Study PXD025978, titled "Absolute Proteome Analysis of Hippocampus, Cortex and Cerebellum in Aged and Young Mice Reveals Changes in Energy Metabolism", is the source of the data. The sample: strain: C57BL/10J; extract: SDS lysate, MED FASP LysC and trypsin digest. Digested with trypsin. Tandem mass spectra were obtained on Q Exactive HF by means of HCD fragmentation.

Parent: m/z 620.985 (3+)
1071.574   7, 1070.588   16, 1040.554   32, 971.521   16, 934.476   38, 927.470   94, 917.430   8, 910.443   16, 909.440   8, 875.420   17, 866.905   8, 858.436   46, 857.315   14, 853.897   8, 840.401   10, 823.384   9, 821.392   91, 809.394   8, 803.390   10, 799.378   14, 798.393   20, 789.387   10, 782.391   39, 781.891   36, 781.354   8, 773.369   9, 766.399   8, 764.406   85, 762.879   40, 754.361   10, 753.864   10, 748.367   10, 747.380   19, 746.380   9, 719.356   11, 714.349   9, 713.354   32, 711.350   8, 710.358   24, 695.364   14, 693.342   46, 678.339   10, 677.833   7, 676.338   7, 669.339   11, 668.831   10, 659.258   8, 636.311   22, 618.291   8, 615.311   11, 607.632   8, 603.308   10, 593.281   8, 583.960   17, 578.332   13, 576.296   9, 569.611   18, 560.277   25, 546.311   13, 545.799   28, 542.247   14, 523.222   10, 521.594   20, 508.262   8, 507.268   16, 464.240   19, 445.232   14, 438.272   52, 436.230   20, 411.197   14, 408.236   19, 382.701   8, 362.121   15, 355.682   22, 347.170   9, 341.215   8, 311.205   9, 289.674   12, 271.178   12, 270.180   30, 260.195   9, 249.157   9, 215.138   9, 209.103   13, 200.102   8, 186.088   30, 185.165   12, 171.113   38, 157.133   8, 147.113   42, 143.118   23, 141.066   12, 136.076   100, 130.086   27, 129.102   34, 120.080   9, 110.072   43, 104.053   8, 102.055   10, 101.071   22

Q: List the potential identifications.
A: GGALHADAQLYADRFQK
Assignment confidence: near certain

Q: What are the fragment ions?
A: 147.113 y1; 289.674 y4²⁺; 764.406 y6; 927.470 y7; 464.240 y7²⁺; 1040.554 y8; 713.354 y12²⁺; 781.891 y13²⁺; 186.088 b3; 436.230 b5; 507.268 b6; 347.170 b8²⁺; 821.392 b9; 411.197 b9²⁺; 934.476 b10; 129.102 y1-H2O; 130.086 y1-NH3; 676.338 y5-NH3; 747.380 y6-NH3; 910.443 y7-NH3; 576.296 y9-NH3²⁺; 668.831 y11-H2O²⁺; 711.350 b14-H2O²⁺; 408.236 a5; 615.311 parent-NH3³⁺; 200.102 AQ internal; 209.103 HA internal; 101.071 immonium Q; 110.072 immonium H; 120.080 immonium F; 136.076 immonium Y; 669.339 y11-H2O²⁺+i; 782.391 y13²⁺+i
Likely co-fragmented peptide: AVVIYQEPPPK [z=2] - 171.113 b2; 270.180 b3; 438.272 y4; 858.436 y7; 971.521 y8; 1070.588 y9